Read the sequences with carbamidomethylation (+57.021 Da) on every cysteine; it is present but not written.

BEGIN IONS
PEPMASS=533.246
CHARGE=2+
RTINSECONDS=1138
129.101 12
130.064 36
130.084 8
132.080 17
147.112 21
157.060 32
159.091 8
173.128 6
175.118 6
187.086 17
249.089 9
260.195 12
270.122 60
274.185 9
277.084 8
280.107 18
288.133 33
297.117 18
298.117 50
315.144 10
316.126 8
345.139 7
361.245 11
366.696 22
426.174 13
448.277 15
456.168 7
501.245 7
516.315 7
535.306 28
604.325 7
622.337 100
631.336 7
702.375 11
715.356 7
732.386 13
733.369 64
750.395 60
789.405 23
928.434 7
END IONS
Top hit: M[+15.9949]ESADLEVR [probable]
Theoretical neutral mass: 1064.4808 Da; Explained intensity: 11%; Cleavages seen: 6 of 8; Protein match: DUF3402 domain-containing protein (farl-11, A0A1D3PCL0); Stretches of unproven order: M1-E2, L6-E7
Fragment annotation: 175.118 -> y1+, 249.089 -> a2+, 274.185 -> y2+, 277.084 -> b2+, 501.245 -> precursor-CH4SO++, 516.315 -> y4+, 631.336 -> y5+, 702.375 -> y6+, 789.405 -> y7+

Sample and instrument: Sample from Caenorhabditis elegans. The sample: material: embryos; treatment: heat stress (26 °C); extract: GFP-Trap immunoprecipitation. Protease used: trypsin. For these measurements the instrument was Orbitrap Exploris 480 and fragmentation was done by HCD.